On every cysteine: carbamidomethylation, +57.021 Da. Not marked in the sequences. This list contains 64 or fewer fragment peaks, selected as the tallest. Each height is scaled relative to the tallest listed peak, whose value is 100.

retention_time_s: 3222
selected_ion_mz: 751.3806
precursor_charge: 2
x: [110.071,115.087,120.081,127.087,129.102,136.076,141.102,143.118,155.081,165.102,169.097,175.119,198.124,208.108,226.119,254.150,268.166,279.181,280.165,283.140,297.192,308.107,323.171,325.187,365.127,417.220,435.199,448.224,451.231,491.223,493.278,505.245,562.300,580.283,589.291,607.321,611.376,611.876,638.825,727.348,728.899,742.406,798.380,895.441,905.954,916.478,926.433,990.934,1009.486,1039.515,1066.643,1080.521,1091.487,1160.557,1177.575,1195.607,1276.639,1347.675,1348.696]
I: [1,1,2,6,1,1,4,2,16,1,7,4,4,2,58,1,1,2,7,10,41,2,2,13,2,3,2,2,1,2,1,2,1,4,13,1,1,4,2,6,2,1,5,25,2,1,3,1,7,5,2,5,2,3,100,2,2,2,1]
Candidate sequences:
  GPAVPANPAFYGGQR: high
Modifications: none; Molecular formula: C68H100N20O19; Precursor error: -0.5 ppm; Explained intensity: 85%; Bonds covered: 10 of 14; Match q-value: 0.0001; Order taken from the database: G1-P2, P8-A9, G12-Q14
Fragment assignments:
- 175.119: y1
- 417.220: y4
- 580.283: y5
- 727.348: y6
- 895.441: y8
- 448.224: y8^2+
- 1009.486: y9
- 505.245: y9^2+
- 1080.521: y10
- 1177.575: y11
- 589.291: y11^2+
- 1276.639: y12
- 638.825: y12^2+
- 1347.675: y13
- 155.081: b2
- 226.119: b3
- 325.187: b4
- 493.278: b6
- 607.321: b7
- 1160.557: y11-NH3
- 208.108: b3-H2O
- 127.087: a2
- 198.124: a3
- 297.192: a4
- 141.102: internal PA-CO
- 169.097: internal PA
- 268.166: internal PAV
- 283.140: internal PAN
- 451.231: internal PANPA
- 120.081: imm. F
- 136.076: imm. Y

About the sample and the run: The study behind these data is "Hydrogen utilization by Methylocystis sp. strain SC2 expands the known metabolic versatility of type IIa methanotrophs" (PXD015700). The sample under study is from Methylocystis hydrogenophila. Recorded for this sample: strain: SC2; material: cells. Cleaved with trypsin. Acquisition was done on Q Exactive.